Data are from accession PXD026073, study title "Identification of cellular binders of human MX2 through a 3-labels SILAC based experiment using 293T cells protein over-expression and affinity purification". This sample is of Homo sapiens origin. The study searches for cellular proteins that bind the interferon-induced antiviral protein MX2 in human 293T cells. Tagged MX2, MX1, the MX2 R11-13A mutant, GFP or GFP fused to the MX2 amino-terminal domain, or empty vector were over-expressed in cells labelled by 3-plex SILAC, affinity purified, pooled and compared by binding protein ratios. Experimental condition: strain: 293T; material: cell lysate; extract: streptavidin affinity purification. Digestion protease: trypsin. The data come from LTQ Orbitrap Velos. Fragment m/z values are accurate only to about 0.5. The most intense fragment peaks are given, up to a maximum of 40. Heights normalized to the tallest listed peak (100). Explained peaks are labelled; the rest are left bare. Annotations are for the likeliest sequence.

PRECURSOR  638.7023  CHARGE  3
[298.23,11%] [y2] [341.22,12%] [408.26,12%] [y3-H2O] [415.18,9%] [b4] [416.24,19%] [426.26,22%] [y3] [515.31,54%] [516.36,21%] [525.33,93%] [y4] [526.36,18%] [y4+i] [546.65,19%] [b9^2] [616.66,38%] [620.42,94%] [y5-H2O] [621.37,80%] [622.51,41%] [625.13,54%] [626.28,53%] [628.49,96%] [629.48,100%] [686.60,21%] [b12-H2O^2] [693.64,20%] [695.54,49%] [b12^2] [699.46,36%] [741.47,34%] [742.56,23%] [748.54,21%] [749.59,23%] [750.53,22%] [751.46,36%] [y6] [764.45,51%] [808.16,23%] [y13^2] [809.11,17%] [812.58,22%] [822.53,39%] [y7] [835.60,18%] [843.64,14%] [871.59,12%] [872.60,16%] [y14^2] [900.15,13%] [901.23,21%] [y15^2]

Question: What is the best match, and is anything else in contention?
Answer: LGEDLNK(+8)WQALLVQIR(+10), 0.99

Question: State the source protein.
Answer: Cytoplasmic dynein 1 heavy chain 1 (DYNC1H1, Q14204), residues 1072 to 1087.

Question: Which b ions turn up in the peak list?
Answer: b4, b9 and b12.